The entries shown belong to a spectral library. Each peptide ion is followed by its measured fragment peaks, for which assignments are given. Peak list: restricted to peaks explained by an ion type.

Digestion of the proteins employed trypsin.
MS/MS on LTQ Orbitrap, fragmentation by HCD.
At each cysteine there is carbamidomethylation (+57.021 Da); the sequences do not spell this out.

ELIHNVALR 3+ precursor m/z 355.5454
Masse 110.07, Int. 944 immonium H
Masse 157.13, Int. 278 internal-AL-28
Masse 158.09, Int. 172 y1-17
Masse 175.12, Int. 1000 y1
Masse 185.13, Int. 66 internal-AL
Masse 186.12, Int. 78 internal-NV-28
Masse 214.12, Int. 72 internal-NV
Masse 215.14, Int. 202 a2
Masse 223.16, Int. 155 internal-IH-28
Masse 224.11, Int. 69 internal-HN-28
Masse 225.12, Int. 103 b2-18
Masse 251.15, Int. 394 internal-IH
Masse 252.11, Int. 319 internal-HN
Masse 271.18, Int. 186 y2-17
Masse 288.20, Int. 804 y2
Masse 346.69, Int. 138 y6-17^2
Masse 359.24, Int. 939 y3
Masse 365.19, Int. 112 internal-IHN
Masse 411.75, Int. 85 y7^2
Masse 458.31, Int. 319 y4
Masse 468.30, Int. 106 y8^2
Masse 475.27, Int. 254 b4-18
Masse 555.32, Int. 129 y5-17
Masse 572.35, Int. 963 y5
Masse 589.31, Int. 475 b5-18
Masse 709.41, Int. 149 y6
How sure: confident, 99%

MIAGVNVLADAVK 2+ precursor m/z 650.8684
Masse 129.10, Int. 60 y1-18
Masse 147.11, Int. 54 y1
Masse 217.14, Int. 1000 a2
Masse 228.13, Int. 42 internal-AGV
Masse 242.15, Int. 32 internal-IAG
Masse 245.13, Int. 297 b2
Masse 271.14, Int. 67 internal-GVN
Masse 316.17, Int. 80 b3
Masse 317.22, Int. 33 y3
Masse 342.18, Int. 36 internal-AGVN
Masse 373.19, Int. 49 b4
Masse 432.24, Int. 64 y4
Masse 503.28, Int. 105 y5
Masse 616.37, Int. 190 y6
Masse 715.43, Int. 65 y7
Masse 829.48, Int. 328 y8
Masse 928.54, Int. 66 y9
Masse 985.57, Int. 305 y10
Masse 1056.60, Int. 750 y11
Masse 1169.68, Int. 36 y12
How sure: confident, 99%

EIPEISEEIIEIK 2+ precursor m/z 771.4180
Masse 129.10, Int. 74 y1-18
Masse 147.11, Int. 137 y1
Masse 215.14, Int. 275 a2
Masse 243.13, Int. 98 b2
Masse 260.20, Int. 116 y2
Masse 340.19, Int. 146 b3
Masse 371.23, Int. 44 y3-18
Masse 389.24, Int. 63 y3
Masse 427.22, Int. 40 internal-PEIS
Masse 469.23, Int. 40 b4
Masse 502.33, Int. 56 y4
Masse 641.35, Int. 78 y11-18^2
Masse 650.35, Int. 1000 y11^2
Masse 744.45, Int. 63 y6
Masse 798.38, Int. 50 b7
Masse 873.48, Int. 80 y7
Masse 960.52, Int. 459 y8
Masse 1040.51, Int. 127 b9
Masse 1073.61, Int. 397 y9
Masse 1202.64, Int. 136 y10
Masse 1299.70, Int. 249 y11
How sure: confident, 98%

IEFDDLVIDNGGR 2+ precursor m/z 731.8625
Masse 120.08, Int. 197 immonium F
Masse 215.14, Int. 671 a2
Masse 243.13, Int. 664 b2
Masse 263.10, Int. 46 internal-FD
Masse 289.16, Int. 45 y3
Masse 344.15, Int. 44 internal-DDL
Masse 362.21, Int. 168 a3
Masse 378.13, Int. 174 internal-FDD
Masse 403.20, Int. 285 y4
Masse 443.21, Int. 70 internal-DDLV
Masse 491.21, Int. 77 internal-FDDL
Masse 518.23, Int. 326 y5
Masse 602.25, Int. 87 b5-18
Masse 620.26, Int. 152 b5
Masse 631.32, Int. 1000 y6
Masse 715.33, Int. 42 b6-18
Masse 832.41, Int. 64 b7
Masse 843.47, Int. 303 y8
Masse 958.50, Int. 372 y9
Masse 1073.52, Int. 479 y10
Masse 1220.59, Int. 897 y11
Masse 1349.64, Int. 136 y12
How sure: confident, 99%